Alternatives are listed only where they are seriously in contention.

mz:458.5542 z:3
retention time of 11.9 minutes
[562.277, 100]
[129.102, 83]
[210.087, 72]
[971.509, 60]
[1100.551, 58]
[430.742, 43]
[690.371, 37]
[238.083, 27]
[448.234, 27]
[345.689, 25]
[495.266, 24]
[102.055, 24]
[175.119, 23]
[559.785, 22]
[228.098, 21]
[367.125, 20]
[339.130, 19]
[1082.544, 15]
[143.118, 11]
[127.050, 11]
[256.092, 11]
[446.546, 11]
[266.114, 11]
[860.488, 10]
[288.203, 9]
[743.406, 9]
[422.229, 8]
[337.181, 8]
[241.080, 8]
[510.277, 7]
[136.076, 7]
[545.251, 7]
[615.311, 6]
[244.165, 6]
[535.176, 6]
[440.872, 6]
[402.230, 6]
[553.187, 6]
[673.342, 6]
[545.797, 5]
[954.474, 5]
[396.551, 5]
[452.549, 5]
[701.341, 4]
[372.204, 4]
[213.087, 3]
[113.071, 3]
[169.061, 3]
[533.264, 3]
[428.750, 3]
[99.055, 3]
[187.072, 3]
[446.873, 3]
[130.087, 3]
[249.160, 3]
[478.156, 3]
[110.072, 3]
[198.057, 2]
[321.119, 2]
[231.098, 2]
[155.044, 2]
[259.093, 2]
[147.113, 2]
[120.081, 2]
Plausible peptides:
  N[-17.0265]GTEEGLKNC[+57.0215]IR (moderate)
Observed mass: 1372.641 Da
Assigned peaks: 102.06 -> imm. E; 127.05 -> a2; 155.04 -> b2; 169.06 -> int EG-H2O; 175.12 -> y1; 187.07 -> int EG; 213.09 -> int TE-H2O; 228.10 -> a3; 231.10 -> int TE; 238.08 -> b3-H2O; 241.08 -> int EE-H2O; 256.09 -> b3; 259.09 -> int EE; 288.20 -> y2; 345.69 -> y5(2+); 367.13 -> b4-H2O; 402.23 -> y6(2+); 422.23 -> y7-NH3(2+); 430.74 -> y7(2+); 448.23 -> y3; 452.55 -> p-H2O(3+); 495.27 -> y8(2+); 545.25 -> y4-NH3; 553.19 -> b6-H2O; 559.79 -> y9(2+); 562.28 -> y4; 673.34 -> y5-NH3; 690.37 -> y5; 971.51 -> y8-H2O; 1100.55 -> y9-H2O

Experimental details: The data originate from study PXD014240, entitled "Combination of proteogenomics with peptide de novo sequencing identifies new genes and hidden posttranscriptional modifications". The specimen is from Sordaria macrospora. Sample details: strain: R19027 (wild type); genotype: wild type; genome: PRJNA391581; material: mycelium; time: 7 days; medium: BMM liquid medium; method: trypsin digestion, pH 8. Cleavage enzyme: trypsin.